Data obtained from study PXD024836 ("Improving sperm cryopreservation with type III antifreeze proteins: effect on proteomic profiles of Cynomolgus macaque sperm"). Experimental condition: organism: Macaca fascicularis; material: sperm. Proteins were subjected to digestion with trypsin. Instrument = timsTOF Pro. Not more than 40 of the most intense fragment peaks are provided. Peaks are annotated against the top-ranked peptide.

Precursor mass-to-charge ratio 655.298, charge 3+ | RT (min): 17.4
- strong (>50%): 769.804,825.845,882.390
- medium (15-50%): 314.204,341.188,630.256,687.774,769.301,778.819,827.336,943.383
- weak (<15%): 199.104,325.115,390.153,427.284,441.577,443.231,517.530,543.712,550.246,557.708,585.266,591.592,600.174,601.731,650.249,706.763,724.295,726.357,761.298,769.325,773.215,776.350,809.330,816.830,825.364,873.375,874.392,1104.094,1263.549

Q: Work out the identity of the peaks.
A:
y3 341.188
y8 943.383
y9(2+) 550.246
y10(2+) 630.256
y11(2+) 687.774
y12(2+) 769.301
y13(2+) 825.845
y14(2+) 882.390
b3 314.204
b4 427.284
y13-H2O(2+) 816.830
y14-H2O(2+) 873.375

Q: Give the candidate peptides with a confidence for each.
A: SILLYDC(cam)RPEESC(cam)HGK, near certain, 99%